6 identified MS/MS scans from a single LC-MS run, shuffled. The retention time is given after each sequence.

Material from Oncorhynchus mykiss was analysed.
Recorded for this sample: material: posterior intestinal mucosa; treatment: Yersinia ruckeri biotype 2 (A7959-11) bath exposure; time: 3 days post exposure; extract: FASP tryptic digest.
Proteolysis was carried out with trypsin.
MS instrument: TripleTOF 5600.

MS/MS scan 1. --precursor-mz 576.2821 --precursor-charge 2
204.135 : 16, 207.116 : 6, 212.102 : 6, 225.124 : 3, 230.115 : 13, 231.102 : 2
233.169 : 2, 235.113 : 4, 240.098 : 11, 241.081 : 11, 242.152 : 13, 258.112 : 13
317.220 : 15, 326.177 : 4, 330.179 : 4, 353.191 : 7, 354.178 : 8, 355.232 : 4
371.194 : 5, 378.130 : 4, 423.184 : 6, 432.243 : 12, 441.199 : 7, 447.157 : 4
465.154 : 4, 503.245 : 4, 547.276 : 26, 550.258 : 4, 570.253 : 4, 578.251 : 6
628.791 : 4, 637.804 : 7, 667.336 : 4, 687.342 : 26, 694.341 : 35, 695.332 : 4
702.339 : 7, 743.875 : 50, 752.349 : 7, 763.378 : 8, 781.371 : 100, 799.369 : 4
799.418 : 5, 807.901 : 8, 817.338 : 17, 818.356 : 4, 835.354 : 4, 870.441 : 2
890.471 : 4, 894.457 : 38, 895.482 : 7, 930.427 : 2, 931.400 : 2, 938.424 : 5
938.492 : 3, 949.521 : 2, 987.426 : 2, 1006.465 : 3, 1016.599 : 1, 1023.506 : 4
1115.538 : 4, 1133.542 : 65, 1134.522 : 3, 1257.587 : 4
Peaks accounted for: 204.14 (y2) | 230.12 (a2) | 240.10 (b2-H2O) | 241.08 (b2-NH3) | 258.11 (b2) | 317.22 (y3) | 371.19 (b3) | 378.13 (int FDD) | 432.24 (y4) | 441.20 (b4-NH3) | 503.25 (y9-H2O(2+)) | 547.28 (y5) | 694.34 (y6) | 763.38 (y7-H2O) | 781.37 (y7) | 817.34 (b7-H2O) | 835.35 (b7) | 894.46 (y8) | 930.43 (b8-H2O) | 931.40 (b8-NH3) | 1006.47 (y9-NH3) | 1023.51 (y9)
Top hit: QEISFDDLGK
Confidence in the match: confident
Recorded at 51.6 min

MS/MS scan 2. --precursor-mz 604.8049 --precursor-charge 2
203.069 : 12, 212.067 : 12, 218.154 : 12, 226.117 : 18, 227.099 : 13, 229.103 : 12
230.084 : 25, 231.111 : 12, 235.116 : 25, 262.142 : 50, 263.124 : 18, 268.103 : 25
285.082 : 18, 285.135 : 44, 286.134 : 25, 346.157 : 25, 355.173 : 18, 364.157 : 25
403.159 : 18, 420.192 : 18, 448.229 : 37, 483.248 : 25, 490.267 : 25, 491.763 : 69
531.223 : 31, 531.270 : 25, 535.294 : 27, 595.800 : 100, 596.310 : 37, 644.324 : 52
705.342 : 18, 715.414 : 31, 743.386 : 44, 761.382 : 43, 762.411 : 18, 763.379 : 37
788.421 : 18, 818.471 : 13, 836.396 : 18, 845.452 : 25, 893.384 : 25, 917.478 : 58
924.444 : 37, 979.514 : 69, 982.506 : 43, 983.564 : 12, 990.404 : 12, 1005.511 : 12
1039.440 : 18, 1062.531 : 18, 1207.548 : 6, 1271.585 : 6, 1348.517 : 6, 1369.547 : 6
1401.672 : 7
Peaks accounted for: 227.10 (b2) | 235.12 (int PH) | 262.14 (y2) | 346.16 (b3-H2O) | 364.16 (b3) | 483.25 (y8-NH3(2+)) | 491.76 (y8(2+)) | 531.22 (b5-H2O) | 531.27 (y9-H2O(2+)) | 595.80 (p-H2O(2+)) | 644.32 (b6-H2O) | 743.39 (b7-H2O) | 761.38 (b7) | 788.42 (y6) | 845.45 (y7) | 982.51 (y8) | 1062.53 (y9-NH3)
Top hit: EPHGQLVWDK
Confidence in the match: fairly confident
Recorded at 36.8 min

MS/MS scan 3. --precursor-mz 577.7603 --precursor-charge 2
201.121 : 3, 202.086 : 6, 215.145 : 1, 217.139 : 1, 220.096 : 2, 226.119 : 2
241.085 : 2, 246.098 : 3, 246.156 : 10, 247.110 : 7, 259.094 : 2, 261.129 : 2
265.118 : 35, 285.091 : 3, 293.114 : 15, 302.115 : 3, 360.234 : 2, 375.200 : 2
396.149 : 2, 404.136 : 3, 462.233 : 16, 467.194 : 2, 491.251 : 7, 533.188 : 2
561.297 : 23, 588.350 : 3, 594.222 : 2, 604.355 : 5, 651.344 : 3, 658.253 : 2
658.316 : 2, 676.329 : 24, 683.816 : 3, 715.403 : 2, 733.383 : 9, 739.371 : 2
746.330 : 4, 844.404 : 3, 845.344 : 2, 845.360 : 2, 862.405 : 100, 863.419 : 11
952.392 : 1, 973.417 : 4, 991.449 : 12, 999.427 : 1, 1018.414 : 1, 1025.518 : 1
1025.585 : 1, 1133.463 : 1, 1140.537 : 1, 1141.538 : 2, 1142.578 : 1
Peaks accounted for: 246.16 (y2) | 265.12 (a2) | 293.11 (b2) | 302.12 (int WD) | 375.20 (y3) | 462.23 (y4) | 561.30 (y5) | 594.22 (b4) | 658.32 (y6-H2O) | 676.33 (y6) | 844.40 (y7-H2O) | 862.41 (y7) | 991.45 (y8)
Top hit: YEWDVSEAR
Confidence in the match: confident
Recorded at 45.4 min

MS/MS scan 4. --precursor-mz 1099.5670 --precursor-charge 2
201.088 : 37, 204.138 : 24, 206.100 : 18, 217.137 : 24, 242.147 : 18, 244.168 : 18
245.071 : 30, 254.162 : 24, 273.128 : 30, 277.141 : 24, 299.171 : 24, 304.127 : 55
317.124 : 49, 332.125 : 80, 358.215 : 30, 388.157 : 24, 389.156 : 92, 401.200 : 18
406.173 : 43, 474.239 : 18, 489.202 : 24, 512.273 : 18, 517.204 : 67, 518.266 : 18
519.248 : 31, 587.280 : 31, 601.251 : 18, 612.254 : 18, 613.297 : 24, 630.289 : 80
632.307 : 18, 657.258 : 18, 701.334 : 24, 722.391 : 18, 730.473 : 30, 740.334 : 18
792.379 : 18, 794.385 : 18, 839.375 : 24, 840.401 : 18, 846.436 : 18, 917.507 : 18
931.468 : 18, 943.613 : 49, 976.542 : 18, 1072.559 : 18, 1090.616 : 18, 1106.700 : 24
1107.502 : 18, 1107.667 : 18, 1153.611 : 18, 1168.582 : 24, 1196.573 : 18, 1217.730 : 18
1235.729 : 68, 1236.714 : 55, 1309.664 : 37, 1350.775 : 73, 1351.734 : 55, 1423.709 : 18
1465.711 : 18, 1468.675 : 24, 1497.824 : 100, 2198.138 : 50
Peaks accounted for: 201.09 (b2) | 299.17 (int GQL) | 304.13 (a3) | 332.13 (b3) | 358.22 (int PFI) | 389.16 (b4) | 517.20 (b5) | 630.29 (b6) | 701.33 (b7) | 730.47 (y6) | 943.61 (y8) | 1235.73 (y10) | 1468.68 (b13) | 1497.82 (y12) | 2198.14 (p)
Top hit: [Acetyl]-SAMGQLAFDEYGRPFIIIK
Confidence in the match: confident
Recorded at 74.9 min

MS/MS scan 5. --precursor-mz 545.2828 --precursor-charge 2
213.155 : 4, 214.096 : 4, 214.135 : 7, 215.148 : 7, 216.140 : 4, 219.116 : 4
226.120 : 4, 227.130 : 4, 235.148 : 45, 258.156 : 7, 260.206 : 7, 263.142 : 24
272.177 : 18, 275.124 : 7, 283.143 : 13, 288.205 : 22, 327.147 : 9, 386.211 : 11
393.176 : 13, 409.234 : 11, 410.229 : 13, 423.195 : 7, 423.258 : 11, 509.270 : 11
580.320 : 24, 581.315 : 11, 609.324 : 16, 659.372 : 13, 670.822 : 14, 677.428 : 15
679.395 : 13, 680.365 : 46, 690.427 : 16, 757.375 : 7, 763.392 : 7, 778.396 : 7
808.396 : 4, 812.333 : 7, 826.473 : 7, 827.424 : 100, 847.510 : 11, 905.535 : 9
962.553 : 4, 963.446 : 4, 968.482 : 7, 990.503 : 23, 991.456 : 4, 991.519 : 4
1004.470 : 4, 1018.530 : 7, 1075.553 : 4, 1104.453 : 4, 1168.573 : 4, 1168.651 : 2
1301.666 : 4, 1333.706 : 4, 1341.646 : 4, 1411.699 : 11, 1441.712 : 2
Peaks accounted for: 235.15 (a2) | 263.14 (b2) | 423.26 (y3) | 609.32 (y5) | 680.37 (y6) | 827.42 (y7) | 990.50 (y8)
Top hit: VYFADAYLK
Confidence in the match: confident
Recorded at 56.7 min

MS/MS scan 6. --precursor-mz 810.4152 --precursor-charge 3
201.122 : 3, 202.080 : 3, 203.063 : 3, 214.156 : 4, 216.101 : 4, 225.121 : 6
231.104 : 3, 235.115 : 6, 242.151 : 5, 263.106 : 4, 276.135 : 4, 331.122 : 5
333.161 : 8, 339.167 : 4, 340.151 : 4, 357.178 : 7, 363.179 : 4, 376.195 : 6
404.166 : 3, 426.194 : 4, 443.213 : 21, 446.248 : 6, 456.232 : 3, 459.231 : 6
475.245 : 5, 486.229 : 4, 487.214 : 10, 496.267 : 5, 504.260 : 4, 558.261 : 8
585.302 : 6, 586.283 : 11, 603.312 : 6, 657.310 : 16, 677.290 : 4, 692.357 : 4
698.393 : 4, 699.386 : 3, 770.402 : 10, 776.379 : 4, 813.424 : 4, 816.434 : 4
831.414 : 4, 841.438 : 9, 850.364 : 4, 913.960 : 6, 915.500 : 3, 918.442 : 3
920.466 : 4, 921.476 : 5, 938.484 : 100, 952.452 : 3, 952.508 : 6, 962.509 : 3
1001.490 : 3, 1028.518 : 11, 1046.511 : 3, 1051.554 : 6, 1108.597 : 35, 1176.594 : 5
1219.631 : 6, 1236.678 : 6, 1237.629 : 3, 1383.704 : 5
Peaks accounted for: 203.06 (int DS) | 214.16 (a2) | 225.12 (b2-NH3) | 242.15 (b2) | 276.14 (int QF) | 331.12 (int DSQ) | 339.17 (b3-H2O) | 340.15 (b3-NH3) | 357.18 (b3) | 426.19 (y3-NH3) | 443.21 (y3) | 486.23 (b4-H2O) | 487.21 (b4-NH3) | 585.30 (b5-H2O) | 586.28 (b5-NH3) | 603.31 (b5) | 657.31 (y5) | 692.36 (y12(2+)) | 698.39 (b6-H2O) | 770.40 (y6) | 813.42 (b7-H2O) | 831.41 (b7) | 841.44 (y7) | 913.96 (y16(2+)) | 918.44 (b8) | 920.47 (y8-H2O) | 921.48 (y8-NH3) | 938.48 (y8) | 1028.52 (b9-H2O) | 1046.51 (b9) | 1051.55 (y9) | 1108.60 (y10) | 1219.63 (y11-NH3) | 1383.70 (y12)
Top hit: QLDFVLDSQFQGLPALVDHMR
Confidence in the match: confident
Recorded at 74.6 min